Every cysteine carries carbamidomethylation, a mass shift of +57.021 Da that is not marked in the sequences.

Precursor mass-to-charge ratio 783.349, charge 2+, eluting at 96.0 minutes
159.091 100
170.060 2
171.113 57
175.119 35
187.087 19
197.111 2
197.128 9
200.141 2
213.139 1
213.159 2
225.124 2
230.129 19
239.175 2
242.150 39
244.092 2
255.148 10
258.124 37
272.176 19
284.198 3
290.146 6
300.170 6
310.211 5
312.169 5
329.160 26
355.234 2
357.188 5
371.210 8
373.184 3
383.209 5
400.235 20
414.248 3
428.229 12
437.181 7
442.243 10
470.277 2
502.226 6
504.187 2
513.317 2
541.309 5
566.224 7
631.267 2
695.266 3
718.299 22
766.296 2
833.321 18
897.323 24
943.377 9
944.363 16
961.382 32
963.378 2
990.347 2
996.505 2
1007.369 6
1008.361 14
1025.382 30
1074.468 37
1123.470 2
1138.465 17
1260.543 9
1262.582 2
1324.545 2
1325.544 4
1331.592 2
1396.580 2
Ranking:
- VAAWLQDSEEM[Oxidation]DR, probability 99%
PTMs: oxidation on M11
Calculated monoisotopic mass: 1564.6828 Da
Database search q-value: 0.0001
Protein: Oxysterol-binding protein-related protein 6 (Osbpl6, Q8BXR9)
Organism: Mus musculus
Observed mass: 1564.683 Da
Order not fixed by the main ion series: V1-A2, D7-S8
Fragment annotation: 175.119 [y1], 290.146 [y2], 437.181 [y3], 566.224 [y4], 695.266 [y5], 897.323 [y7], 1025.382 [y8], 1138.465 [y9], 1324.545 [y10], 171.113 [b2], 242.150 [b3], 428.229 [b4], 541.309 [b5], 373.184 [y3-CH4SO], 502.226 [y4-CH4SO], 631.267 [y5-CH4SO], 718.299 [y6-CH4SO], 833.321 [y7-CH4SO], 961.382 [y8-CH4SO], 1007.369 [y8-H2O], 1008.361 [y8-NH3], 504.187 [y8-H2O^2], 1074.468 [y9-CH4SO], 1260.543 [y10-CH4SO], 1331.592 [y11-CH4SO], 400.235 [a4], 513.317 [a5], 230.129 [int AW-CO], 244.092 [int QD], 258.124 [int AW], 272.176 [int WL-CO], 300.170 [int WL], 329.160 [int AAW], 371.210 [int AWL], 442.243 [int AAWL], 159.091 [Imm-W]

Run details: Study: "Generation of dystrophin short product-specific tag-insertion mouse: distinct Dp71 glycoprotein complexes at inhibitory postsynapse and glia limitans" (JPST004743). Species: Mus musculus. Digestion: trypsin. Instrument = Q Exactive; fragmentation = HCD.